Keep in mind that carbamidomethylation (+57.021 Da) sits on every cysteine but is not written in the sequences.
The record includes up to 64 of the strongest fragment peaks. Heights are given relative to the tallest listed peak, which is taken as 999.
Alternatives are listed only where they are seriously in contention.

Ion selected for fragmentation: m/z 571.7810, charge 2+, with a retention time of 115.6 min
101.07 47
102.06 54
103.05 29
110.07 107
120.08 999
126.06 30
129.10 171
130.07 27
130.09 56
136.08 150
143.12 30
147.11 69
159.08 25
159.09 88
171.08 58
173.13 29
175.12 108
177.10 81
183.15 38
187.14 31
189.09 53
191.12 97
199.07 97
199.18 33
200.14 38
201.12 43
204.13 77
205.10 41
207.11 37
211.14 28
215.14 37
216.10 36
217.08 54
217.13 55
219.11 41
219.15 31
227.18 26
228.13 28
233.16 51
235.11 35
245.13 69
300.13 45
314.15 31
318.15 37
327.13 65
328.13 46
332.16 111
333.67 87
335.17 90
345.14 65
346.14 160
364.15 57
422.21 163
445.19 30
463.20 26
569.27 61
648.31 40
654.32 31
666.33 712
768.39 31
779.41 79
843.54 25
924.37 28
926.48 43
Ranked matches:
1. ESFLPFSMGK (very high, 99%)
Mods: none; Formula: C53H79N11O15S; Calculated monoisotopic mass: 1141.5478 Da; Mass error: -0.3 ppm; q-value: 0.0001; Order not fixed by the main ion series: E1-S2
Ion assignments:
  120.08 F immonium
  666.33 y6
  129.10 y1-H2O
  422.21 y4
  346.14 b3-H2O
  332.16 int. PFS
  199.07 b2-H2O
  335.17 y3
  333.67 y6^2
  779.41 y7
  204.13 y2
  245.13 int. PF
  147.11 y1
  569.27 y5
  364.15 b3
  130.09 y1-NH3
  217.13 int. PF-CO
  102.06 a1
  217.08 b2
  189.09 a2
  926.48 y8
  648.31 y6-H2O
  183.15 int. LP-CO
  207.11 int. SF-CO
  318.15 y3-NH3
  235.11 int. SF
  314.15 int. PFS-H2O
  211.14 int. LP
  463.20 int. PFSM

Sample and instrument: Sample organism: Mus musculus. Conditions of this sample: genotype: wild type; material: intestine; extract: integral membrane fraction (carbonate-extracted); time: adult. The protein sample was treated with trypsin for digestion.